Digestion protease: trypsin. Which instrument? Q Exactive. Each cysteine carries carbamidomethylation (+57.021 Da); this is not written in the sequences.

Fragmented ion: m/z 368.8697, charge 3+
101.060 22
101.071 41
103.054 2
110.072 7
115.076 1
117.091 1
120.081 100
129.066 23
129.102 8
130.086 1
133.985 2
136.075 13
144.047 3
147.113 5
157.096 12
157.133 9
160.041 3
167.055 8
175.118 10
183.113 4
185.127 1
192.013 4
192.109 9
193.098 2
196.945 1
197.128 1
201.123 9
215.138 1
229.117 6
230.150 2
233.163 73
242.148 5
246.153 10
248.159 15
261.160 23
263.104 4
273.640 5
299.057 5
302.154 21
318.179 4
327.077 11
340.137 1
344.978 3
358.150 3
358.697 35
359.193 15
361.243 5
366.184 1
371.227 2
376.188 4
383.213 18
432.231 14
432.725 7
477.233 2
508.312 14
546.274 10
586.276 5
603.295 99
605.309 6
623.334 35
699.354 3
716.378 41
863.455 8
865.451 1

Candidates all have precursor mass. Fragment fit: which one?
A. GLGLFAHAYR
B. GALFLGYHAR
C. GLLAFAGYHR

B

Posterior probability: 99%
Assigned peaks: 120.081 (F immonium), 603.295 (y5), 233.163 (int. LF-CO), 101.071 (a2), 716.378 (y6), 358.697 (y6 2+), 129.066 (b2), 261.160 (int. LF), 302.154 (y5 2+), 383.213 (y3), 432.231 (y7 2+), 136.075 (Y immonium), 246.153 (y2), 175.118 (y1), 546.274 (y4), 157.133 (int. AL-CO), 192.109 (y3 2+), 863.455 (y7), 110.072 (H immonium), 242.148 (b3), 273.640 (y4 2+), 586.276 (y5-NH3), 318.179 (int. FLG), 699.354 (y6-NH3), 358.150 (int. GYH), 366.184 (y3-NH3), 185.127 (int. AL)